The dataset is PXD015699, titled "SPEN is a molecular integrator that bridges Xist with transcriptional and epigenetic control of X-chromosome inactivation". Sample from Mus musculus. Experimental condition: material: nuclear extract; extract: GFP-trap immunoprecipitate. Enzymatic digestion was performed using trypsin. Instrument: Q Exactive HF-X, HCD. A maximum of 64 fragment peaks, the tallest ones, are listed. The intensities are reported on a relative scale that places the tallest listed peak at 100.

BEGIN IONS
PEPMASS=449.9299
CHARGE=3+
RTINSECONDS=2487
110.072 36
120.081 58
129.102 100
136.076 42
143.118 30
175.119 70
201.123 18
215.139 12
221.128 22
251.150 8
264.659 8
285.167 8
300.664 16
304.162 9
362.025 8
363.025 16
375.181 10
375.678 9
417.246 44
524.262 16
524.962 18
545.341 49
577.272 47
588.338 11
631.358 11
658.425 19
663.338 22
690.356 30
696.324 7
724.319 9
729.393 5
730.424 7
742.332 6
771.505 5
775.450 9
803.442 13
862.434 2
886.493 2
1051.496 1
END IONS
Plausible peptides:
  RQYELLKLER | almost certain, 99%
Monoisotopic mass: 1346.7670 Da | Error: +0.6 ppm | Explained intensity: 43% | Backbone bonds with an ion: 7 of 9 | Protein's organism: Mus musculus | Neutral mass: 1346.768 Da | Stretches of unproven order: R1-Q2, Y3-E4
Annotated peaks: 175.119 = y1, 304.162 = y2, 417.246 = y3, 545.341 = y4, 658.425 = y5, 771.505 = y6, 285.167 = b2, 577.272 = b4, 690.356 = b5, 803.442 = b6, 264.659 = y4-NH3²⁺, 775.450 = a6, 136.076 = imm. Y